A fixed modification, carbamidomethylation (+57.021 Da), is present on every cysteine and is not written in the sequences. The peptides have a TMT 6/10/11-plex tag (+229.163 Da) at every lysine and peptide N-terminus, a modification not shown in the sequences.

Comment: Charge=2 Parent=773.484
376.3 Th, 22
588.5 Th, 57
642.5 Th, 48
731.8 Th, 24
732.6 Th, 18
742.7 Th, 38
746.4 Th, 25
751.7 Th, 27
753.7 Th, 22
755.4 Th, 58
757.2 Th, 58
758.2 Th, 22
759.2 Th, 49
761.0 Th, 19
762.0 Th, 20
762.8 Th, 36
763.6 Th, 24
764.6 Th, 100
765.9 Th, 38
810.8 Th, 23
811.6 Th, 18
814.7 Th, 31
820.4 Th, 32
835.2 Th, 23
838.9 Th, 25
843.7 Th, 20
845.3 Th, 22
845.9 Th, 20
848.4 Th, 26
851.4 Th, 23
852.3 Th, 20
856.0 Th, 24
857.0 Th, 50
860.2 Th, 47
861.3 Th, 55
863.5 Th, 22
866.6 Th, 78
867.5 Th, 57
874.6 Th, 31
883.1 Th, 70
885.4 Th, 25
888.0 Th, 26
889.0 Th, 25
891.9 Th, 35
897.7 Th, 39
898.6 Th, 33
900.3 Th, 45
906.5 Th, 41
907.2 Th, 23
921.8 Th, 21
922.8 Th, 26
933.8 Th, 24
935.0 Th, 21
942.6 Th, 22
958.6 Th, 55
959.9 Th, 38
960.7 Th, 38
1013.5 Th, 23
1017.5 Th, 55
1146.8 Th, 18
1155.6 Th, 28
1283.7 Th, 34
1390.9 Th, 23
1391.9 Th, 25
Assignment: GIAGTLTDIVK, fairly high, 90%
Chemical formula: C64[13C]8H126N14[15N]2O20 | Bond coverage: 4 of 10 | Measured neutral mass: 1544.953 Da | Order taken from the database: G1-I2, A3-T7, I9-V10
Peaks accounted for:
376.3	y1 +K
588.5	y3 +IV
1146.8	y9
843.7	b7
958.6	b8 +D
764.6	parent-H2O++

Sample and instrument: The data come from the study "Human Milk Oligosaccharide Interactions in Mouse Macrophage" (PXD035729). Origin (species): Mus musculus. Experimental condition: strain: RAW 264.7; material: macrophage cells; extract: streptavidin enrichment of probe-crosslinked proteins. Protease for the digest: trypsin. Precursors were fragmented using CID. Fragment masses are of low resolution, good to about 0.5 m/z.